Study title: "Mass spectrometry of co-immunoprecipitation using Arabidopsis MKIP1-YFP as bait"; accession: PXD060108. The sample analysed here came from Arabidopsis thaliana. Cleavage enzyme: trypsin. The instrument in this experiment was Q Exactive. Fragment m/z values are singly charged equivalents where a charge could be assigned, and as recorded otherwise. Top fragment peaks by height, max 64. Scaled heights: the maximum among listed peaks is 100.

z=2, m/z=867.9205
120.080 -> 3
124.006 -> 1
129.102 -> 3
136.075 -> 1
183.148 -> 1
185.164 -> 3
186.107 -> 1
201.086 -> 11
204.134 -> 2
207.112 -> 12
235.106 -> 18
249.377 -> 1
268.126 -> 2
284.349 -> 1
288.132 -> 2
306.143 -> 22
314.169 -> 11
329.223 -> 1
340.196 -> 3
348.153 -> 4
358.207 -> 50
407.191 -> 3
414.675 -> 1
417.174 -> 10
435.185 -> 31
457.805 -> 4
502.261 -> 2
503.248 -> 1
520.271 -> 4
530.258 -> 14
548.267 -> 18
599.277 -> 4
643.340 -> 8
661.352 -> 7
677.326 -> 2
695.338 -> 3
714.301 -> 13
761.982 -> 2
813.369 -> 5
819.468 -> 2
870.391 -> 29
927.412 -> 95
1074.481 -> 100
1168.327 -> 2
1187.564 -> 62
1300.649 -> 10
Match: SLNSFGAYFSTTTPNK (confidence 60%); anything else (confidence 40%)
Observed mass: 1733.826 Da
Identified fragments:
ion	m/z
b10	1074.481
y3	358.207
y6-H2O	643.340
y6	661.352
immonium F	120.080
y3-H2O	340.196
y1-H2O	129.102
b7	677.326
immonium Y	136.075